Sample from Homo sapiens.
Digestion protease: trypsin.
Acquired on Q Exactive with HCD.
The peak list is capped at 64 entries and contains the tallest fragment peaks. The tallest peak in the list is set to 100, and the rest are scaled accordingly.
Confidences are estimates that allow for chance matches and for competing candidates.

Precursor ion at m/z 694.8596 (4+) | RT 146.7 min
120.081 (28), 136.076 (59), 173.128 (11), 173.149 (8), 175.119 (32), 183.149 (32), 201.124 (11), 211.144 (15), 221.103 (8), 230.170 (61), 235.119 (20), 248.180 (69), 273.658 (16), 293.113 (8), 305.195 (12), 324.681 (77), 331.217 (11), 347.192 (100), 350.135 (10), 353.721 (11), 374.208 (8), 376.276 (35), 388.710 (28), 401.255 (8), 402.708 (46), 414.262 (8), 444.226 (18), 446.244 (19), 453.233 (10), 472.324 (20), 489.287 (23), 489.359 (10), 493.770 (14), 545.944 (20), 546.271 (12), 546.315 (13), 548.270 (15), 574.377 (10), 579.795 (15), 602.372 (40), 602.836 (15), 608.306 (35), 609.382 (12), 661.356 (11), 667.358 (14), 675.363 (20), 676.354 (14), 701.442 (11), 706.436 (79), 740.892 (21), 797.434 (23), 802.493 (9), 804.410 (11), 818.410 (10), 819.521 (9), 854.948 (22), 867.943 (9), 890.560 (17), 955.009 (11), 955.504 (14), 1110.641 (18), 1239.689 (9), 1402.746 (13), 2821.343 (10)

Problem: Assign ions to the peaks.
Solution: 175.119 y1; 675.363 y6; 602.836 y9²⁺; 667.358 y10²⁺; 740.892 y11²⁺; 797.434 y12²⁺; 854.948 y13²⁺; 955.009 y15²⁺; 331.217 b1; 446.244 b2; 676.354 b4-CH4SO; 804.410 b5-CH4SO; 120.081 F immonium; 230.170 whole tag; 955.504 y15²⁺ iso1

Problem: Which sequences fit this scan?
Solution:
- [TMT6plex]-TDM[Oxidation]FQTVDLFEGK[TMT6plex]DMAAVQR (0.99)

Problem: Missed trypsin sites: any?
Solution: 1 missed: after K13.

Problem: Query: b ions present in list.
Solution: b1 and b2.

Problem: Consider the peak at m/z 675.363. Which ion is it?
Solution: At m/z 675.363 the ion is y6, which denotes the last 6 residues (MAAVQR), charge 1+.